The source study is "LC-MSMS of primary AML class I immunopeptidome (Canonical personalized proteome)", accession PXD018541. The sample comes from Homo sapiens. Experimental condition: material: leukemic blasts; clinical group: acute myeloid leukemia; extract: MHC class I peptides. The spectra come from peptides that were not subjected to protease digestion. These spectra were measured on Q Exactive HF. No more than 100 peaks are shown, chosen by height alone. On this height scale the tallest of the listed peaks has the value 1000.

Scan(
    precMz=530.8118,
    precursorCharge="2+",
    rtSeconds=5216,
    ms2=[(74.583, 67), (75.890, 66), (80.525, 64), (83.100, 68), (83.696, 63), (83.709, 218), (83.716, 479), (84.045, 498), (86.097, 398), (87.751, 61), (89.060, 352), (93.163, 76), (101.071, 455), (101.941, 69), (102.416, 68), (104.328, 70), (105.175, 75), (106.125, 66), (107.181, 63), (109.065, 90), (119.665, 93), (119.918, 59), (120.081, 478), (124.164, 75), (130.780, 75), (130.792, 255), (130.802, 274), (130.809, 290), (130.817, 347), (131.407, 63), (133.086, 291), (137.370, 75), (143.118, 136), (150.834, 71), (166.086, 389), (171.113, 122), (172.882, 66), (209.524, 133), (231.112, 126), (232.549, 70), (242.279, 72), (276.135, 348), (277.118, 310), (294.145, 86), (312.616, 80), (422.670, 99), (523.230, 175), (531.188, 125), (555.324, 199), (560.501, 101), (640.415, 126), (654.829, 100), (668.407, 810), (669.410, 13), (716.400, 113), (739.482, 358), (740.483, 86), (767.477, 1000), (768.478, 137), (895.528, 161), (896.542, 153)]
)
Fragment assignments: 767.477 b7, 668.407 b6, 84.045 imm. Q-NH3, 120.081 imm. F, 101.071 imm. Q, 86.097 imm. L/I, 166.086 y1, 739.482 a7, 276.135 y2-H2O, 277.118 y2-NH3, 555.324 b5, 895.528 b8, 768.478 b7+i, 143.118 a2, 640.415 a6, 171.113 b2, 294.145 y2, 740.483 a7+i, 669.410 b6+i
Plausible peptides:
  VAIRDIVQF (almost certain, 99%)
Error: +1.3 ppm
Intensity explained: 53%
Backbone bonds with an ion: 5 of 8
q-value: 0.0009
Protein: Copine-3 (CPNE3, O75131)
Location: 481-489
Organism: Homo sapiens
Precursor neutral mass: 1059.609 Da
Residues the ladder does not order: V1-A2, I3-D5